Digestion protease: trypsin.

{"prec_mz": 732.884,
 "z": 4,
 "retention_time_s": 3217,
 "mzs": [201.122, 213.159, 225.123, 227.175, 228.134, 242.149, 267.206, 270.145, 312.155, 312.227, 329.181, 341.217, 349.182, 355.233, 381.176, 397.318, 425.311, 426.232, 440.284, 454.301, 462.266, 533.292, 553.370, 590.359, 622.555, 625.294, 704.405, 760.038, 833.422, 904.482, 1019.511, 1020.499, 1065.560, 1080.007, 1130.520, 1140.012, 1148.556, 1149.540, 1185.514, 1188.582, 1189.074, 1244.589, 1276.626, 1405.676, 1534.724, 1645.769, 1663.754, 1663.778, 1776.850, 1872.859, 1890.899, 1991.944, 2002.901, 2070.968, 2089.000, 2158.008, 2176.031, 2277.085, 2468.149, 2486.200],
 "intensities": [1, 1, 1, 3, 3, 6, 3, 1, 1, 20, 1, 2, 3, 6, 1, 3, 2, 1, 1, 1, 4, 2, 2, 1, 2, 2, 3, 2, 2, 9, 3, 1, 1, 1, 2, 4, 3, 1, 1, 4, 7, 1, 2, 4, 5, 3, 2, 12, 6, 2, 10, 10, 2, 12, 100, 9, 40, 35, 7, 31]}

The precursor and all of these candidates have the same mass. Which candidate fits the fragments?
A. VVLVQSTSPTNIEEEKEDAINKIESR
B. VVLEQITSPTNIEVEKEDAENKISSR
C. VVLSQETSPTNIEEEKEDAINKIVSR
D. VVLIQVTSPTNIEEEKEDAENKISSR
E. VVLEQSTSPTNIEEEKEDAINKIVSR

It's D: VVLIQVTSPTNIEEEKEDAENKISSR. Per candidate, the matched b and y ions number 1 for A, 10 for B, 1 for C, 20 for D and 1 for E.

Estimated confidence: 0.99
Peaks accounted for: 201.12 [internal VT]; 213.16 [internal VL]; 227.18 [internal LI]; 228.13 [internal QV]; 242.15 [internal IQ]; 312.23 [b_3]; 329.18 [internal QVT]; 341.22 [internal IQV]; 349.18 [y_3]; 355.23 [internal LIQ]; 397.32 [a_4]; 425.31 [b_4]; 426.23 [internal PTNI]; 454.30 [internal VLIQ]; 462.27 [y_4]; 553.37 [b_5]; 590.36 [y_5]; 704.41 [y_6]; 904.48 [y_8]; 1019.51 [y_9]; 1080.01 [y_19-NH3++]; 1130.52 [y_20-NH3++]; 1148.56 [y_10]; 1188.58 [y_21++]; 1189.07 [y_21++ 13C]; 1405.68 [y_12]; 1534.72 [y_13]; 1645.77 [y_14-H2O]; 1663.78 [y_14]; 1776.85 [y_15]; 1890.90 [y_16]; 1991.94 [y_17]; 2070.97 [y_18-H2O]; 2089.00 [y_18]; 2158.01 [y_19-H2O]; 2176.03 [y_19]; 2277.09 [y_20]; 2486.20 [y_22-H2O]